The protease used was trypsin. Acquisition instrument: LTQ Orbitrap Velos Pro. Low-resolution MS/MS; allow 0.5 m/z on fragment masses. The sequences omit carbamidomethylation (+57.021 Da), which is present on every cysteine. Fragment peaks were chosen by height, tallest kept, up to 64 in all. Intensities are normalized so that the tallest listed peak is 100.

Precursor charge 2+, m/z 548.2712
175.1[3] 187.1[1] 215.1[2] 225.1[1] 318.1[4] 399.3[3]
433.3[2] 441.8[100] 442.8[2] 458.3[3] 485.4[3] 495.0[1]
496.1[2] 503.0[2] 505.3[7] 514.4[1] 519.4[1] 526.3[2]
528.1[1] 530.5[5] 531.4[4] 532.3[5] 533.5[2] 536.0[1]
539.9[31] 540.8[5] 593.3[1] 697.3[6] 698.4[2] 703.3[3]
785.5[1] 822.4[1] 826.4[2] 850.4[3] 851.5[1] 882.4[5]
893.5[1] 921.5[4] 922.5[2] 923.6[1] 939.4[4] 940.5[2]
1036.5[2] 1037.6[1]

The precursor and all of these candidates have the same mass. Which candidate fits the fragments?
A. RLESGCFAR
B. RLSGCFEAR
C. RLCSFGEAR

RLESGCFAR (A). A count of matched b and y ions gives 8 for A, 5 for B and 5 for C.

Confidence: 99%
What each peak is: {"y1": 175.1, "b3": 399.3, "a4": 458.3, "y6": 697.3, "y6 M+1": 698.4, "b6": 703.3, "b7": 850.4, "b7 M+1": 851.5, "y8": 939.4, "y8 M+1": 940.5}